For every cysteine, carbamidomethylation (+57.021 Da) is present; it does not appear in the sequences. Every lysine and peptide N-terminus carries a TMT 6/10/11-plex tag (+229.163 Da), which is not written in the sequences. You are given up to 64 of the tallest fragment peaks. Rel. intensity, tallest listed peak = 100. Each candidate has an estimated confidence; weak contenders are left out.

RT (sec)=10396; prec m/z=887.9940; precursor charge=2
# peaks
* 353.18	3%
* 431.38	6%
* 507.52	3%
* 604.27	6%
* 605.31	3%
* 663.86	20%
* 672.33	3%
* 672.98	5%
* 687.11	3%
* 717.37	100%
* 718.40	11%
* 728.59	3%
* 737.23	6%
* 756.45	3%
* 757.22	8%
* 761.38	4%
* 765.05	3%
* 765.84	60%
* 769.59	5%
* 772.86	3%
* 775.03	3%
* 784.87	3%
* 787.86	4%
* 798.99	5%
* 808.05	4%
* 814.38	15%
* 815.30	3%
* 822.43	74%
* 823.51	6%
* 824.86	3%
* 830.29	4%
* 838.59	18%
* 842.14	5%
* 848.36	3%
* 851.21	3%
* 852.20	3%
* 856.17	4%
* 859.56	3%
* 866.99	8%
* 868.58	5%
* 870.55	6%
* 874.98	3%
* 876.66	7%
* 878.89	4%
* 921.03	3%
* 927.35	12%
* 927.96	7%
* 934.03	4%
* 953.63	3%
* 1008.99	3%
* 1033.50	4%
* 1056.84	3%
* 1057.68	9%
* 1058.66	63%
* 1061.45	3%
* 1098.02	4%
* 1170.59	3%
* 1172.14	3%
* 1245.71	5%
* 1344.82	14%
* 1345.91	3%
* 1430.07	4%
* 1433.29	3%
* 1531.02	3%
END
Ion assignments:
431.38,y4
1058.66,y11
604.27,b3 +INF
717.37,b4 +L
814.38,b5 +P
1057.68,b8 +GGE
1245.71,b10 +ST
1344.82,b11 +V
1531.02,b13 +EG
605.31,b3 iso1
815.30,b5 iso1
1345.91,b11 iso1
Plausible peptides:
#1 INFLPGGESTVEGLL, very strong
Modifications: only the fixed ones
Explained intensity: 38%
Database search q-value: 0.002
Observed mass: 1773.973 Da
Termini: one end was not made by the enzyme

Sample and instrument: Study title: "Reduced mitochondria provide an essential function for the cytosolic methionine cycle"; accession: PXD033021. The specimen is from Paratrimastix pyriformis. Enzyme: trypsin. Which instrument and fragmentation? Orbitrap Fusion and CID. Fragment m/z values are accurate only to about 0.5.